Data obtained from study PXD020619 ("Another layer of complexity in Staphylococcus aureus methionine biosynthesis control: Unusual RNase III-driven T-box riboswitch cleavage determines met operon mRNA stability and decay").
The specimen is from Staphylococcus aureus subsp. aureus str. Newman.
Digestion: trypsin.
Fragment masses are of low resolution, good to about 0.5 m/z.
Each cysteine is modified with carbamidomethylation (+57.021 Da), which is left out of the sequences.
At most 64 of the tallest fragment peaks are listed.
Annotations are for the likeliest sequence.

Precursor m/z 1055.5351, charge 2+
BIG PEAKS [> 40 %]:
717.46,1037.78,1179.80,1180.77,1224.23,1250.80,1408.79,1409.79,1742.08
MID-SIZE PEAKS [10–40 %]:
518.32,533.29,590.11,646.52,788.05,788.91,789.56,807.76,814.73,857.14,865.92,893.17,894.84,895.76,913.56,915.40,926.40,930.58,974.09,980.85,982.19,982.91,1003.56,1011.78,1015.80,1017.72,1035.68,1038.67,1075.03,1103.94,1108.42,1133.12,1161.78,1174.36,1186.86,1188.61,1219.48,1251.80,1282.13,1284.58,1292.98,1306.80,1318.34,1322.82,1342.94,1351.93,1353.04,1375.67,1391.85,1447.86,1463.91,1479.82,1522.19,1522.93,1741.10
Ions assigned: 533.29 [y4], 646.52 [y5], 717.46 [y6], 913.56 [b10-H2O], 1161.78 [y10-H2O], 1179.80 [y10], 1250.80 [y11], 1251.80 [y11 M+1], 1322.82 [b13], 1351.93 [y12], 1375.67 [b14-H2O], 1391.85 [y13-NH3], 1408.79 [y13], 1409.79 [y13 M+1], 1741.10 [b17]
Ranked matches:
1) ADALSMIGTAYEVAALYNTK[Label:13C(6)15N(2)]	0.99
Monoisotopic mass: 2109.0544 Da
Intensity explained: 28%
Bond coverage: 9 of 19
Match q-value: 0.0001
Precursor neutral mass: 2109.056 Da
Residues the ladder does not order: A1-I7, Y11-V13, N18-K20